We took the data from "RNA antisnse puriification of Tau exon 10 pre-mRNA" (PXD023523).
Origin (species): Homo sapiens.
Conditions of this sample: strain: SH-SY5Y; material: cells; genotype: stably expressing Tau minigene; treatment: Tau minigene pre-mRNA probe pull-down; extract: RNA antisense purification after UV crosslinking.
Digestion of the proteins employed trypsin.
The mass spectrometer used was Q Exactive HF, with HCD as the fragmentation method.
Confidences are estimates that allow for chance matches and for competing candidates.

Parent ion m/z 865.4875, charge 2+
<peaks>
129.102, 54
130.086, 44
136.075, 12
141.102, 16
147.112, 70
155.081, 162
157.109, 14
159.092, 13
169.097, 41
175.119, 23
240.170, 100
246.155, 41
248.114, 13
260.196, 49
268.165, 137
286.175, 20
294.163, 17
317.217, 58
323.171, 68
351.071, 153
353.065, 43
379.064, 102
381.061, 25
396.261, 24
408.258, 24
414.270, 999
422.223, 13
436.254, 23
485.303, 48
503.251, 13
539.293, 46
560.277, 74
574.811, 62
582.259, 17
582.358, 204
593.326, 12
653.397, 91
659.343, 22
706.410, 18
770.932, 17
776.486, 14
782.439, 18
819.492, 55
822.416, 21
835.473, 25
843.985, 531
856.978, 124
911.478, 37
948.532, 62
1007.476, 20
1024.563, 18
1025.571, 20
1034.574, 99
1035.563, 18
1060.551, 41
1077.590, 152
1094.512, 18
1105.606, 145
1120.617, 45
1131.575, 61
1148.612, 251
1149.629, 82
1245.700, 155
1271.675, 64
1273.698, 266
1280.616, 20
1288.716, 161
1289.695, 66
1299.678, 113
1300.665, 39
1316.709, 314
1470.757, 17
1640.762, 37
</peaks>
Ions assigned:
- 147.11: y1
- 260.20: y2
- 317.22: y3
- 414.27: y4
- 485.30: y5
- 582.36: y6
- 653.40: y7
- 782.44: y8
- 911.48: y9
- 1024.56: y10
- 294.16: b2
- 422.22: b3
- 593.33: b4
- 706.41: b5
- 819.49: b6
- 948.53: b7
- 1077.59: b8
- 539.29: b8^2
- 1148.61: b9
- 574.81: b9^2
- 1316.71: b11
- 129.10: y1-18
- 130.09: y1-17
- 396.26: y4-18
- 1120.62: y11-17
- 1060.55: b8-17
- 1131.58: b9-17
- 1299.68: b11-17
- 1288.72: a11
- 856.98: p-17^2
- 141.10: AP-28 internal
- 155.08: PG internal
- 169.10: AP internal
- 268.17: PGI internal
- 323.17: PAPG internal
- 436.25: PAPGI internal
- 1025.57: y10+i
Likeliest peptide: RHQK(carb)IIEEAPAPGIK
Certainty: 0.90
Lower-ranked matches: none
Modified residues: carbamylation on K4
Theoretical neutral mass: 1728.9635 Da
Intensity explained: 61%
Cleavages seen: 13 of 14
Source protein: Methylcrotonoyl-CoA carboxylase subunit alpha, mitochondrial (MCCC1, Q96RQ3)
Taxon: Homo sapiens
Precursor neutral mass: 1728.960 Da